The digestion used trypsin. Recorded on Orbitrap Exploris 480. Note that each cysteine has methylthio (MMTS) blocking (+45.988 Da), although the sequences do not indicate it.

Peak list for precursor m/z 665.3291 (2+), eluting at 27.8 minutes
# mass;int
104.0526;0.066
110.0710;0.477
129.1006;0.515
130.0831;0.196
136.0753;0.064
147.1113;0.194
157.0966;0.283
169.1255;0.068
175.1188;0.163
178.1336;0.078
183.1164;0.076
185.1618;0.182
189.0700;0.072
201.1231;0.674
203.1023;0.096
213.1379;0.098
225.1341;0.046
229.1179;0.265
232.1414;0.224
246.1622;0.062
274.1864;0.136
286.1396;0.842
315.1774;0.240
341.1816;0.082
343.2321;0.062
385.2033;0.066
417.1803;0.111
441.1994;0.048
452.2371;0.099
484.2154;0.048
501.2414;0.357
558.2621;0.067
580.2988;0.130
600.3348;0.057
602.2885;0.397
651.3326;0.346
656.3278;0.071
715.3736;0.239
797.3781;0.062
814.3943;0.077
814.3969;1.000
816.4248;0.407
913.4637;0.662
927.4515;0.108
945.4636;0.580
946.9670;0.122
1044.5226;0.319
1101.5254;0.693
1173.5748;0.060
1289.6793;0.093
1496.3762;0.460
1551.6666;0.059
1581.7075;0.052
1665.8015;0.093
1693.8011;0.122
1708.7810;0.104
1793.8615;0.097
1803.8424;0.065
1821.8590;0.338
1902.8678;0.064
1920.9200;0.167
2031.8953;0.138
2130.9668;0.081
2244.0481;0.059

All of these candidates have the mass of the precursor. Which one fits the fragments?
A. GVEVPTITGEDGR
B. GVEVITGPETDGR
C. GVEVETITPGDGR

C
Matched b and y ions per candidate: 8 for A, 8 for B and 11 for C.

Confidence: high, 90%
Peak assignments:
129.1006 a2
157.0966 b2
175.1188 y1
232.1414 y2
286.1396 b3
484.2154 y5-NH3
501.2414 y5
602.2885 y6
656.3278 precursor-H2O^2+
715.3736 y7
816.4248 y8
927.4515 y9-H2O
945.4636 y9
1044.5226 y10
1173.5748 y11